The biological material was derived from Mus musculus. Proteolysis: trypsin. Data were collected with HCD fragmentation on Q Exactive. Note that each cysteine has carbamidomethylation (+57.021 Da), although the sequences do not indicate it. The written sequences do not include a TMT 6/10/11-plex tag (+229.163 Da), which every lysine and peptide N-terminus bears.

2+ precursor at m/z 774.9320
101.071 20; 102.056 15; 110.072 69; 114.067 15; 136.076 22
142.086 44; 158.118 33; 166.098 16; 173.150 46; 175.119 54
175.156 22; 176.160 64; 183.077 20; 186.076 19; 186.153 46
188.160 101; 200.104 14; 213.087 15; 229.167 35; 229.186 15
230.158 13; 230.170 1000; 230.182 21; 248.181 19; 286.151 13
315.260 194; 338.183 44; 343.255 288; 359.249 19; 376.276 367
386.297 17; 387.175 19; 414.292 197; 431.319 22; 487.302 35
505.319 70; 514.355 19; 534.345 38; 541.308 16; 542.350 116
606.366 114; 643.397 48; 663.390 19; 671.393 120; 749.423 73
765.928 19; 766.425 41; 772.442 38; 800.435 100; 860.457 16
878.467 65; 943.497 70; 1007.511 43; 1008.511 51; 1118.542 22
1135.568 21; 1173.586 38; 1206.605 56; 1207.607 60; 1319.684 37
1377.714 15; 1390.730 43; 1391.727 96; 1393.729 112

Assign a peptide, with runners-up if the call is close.
#1 LAQEEE[Methyl]TEK - probable

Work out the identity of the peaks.
immonium Q at 101.071 | immonium E at 102.056 | int AQ at 200.104 | cleaved tag at 230.170 | a1 at 315.260 | b1 at 343.255 | y1-NH3 at 359.249 | y1 at 376.276 | a2 at 386.297 | b2 at 414.292 | y2 at 505.319 | a3 at 514.355 | b3 at 542.350 | y3 at 606.366 | a4 at 643.397 | b4 at 671.393 | y4 at 749.423 | prec-H2O++ at 765.928 | a5 at 772.442 | b5 at 800.435 | y5-H2O at 860.457 | y5 at 878.467 | b6 at 943.497 | y6 at 1007.511 | y6 M+1 at 1008.511 | y7-NH3 at 1118.542 | y7 at 1135.568 | b8 at 1173.586 | y8 at 1206.605 | y8 M+1 at 1207.607

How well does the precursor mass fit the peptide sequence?
Using the theoretical m/z of 774.9297, one obtains an error of +3.0 ppm.

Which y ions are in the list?
y1, y2, y3, y4, y5, y6, y7 and y8.

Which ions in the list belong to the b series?
b1, b2, b3, b4, b5, b6 and b8.

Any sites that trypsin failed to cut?
No, none.